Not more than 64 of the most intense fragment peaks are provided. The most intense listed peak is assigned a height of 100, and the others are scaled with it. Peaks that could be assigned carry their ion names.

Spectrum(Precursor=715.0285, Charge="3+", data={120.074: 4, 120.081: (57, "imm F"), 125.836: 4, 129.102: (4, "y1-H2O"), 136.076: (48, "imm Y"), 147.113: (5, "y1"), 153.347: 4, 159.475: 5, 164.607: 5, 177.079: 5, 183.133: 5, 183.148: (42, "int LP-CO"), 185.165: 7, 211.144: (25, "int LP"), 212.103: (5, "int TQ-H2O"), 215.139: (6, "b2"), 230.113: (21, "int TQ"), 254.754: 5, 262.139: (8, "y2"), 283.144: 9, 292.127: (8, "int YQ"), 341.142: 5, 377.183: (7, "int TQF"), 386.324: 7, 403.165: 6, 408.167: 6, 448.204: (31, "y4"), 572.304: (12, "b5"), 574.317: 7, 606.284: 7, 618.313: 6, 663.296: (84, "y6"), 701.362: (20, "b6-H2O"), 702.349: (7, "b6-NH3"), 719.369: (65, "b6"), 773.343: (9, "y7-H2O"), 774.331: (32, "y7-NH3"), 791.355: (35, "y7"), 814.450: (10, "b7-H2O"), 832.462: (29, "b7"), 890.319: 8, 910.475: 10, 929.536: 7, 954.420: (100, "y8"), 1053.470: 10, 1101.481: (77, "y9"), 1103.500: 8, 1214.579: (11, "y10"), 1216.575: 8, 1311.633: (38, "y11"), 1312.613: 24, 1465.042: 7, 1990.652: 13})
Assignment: ITQTQFLPLFYQSQGEDK (very high)
PTMs: none; Formula: C98H147N23O31; Theoretical neutral mass: 2142.0633 Da; Precursor mass error: +0.2 ppm; Matched intensity: 81%; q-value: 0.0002; From protein: phosphoinositide 5-phosphatase (LOC113497272, A0A7E5VW39); Location: 99-116; Measured neutral mass: 2142.064 Da; Order not shown by the fragments: I1-T2, Q3-Q5, S13-Q14, G15-E16

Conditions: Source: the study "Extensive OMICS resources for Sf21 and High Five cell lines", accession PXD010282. Species in the dataset: Spodoptera frugiperda and Trichoplusia ni. Enzyme used for proteolysis: trypsin. Fragment peaks have been charge-reduced to 1+ wherever their charge could be determined.